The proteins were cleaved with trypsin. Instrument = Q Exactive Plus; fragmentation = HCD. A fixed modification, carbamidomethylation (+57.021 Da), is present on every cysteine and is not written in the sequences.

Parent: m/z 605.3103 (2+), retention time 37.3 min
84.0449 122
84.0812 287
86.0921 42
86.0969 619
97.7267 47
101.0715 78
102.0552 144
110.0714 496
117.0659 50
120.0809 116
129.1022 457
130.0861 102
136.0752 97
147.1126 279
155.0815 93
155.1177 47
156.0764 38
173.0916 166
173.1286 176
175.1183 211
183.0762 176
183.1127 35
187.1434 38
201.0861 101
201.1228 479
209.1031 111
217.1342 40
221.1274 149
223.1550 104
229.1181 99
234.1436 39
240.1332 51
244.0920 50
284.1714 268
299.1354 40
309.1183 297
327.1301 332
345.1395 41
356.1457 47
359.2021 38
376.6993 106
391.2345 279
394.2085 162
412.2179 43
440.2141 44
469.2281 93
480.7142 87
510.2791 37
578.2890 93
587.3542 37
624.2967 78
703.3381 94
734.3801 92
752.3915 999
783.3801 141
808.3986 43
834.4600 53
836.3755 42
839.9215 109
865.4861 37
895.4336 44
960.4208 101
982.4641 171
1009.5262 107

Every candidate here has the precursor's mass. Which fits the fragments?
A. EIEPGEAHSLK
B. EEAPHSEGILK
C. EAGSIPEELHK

C
b and y ion matches: 2 for A, 1 for B and 7 for C.

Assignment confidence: very strong
Peak assignments:
m/z 84.0449: imm E-H2O
m/z 84.0812: imm K-NH3
m/z 86.0969: imm L/I
m/z 102.0552: a_1
m/z 110.0714: imm H
m/z 129.1022: y_1-H2O
m/z 130.0861: y_1-NH3
m/z 147.1126: y_1
m/z 173.0916: a_2
m/z 173.1286: int. SI-CO
m/z 183.0762: b_2-H2O
m/z 183.1127: int. SI-H2O
m/z 201.0861: b_2
m/z 201.1228: int. SI
m/z 284.1714: y_2
m/z 327.1301: b_4-H2O
m/z 345.1395: b_4
m/z 356.1457: int. PEE
m/z 376.6993: y_6^2
m/z 440.2141: b_5-H2O
m/z 469.2281: int. IPEE
m/z 734.3801: y_6-H2O
m/z 752.3915: y_6
m/z 1009.5262: y_9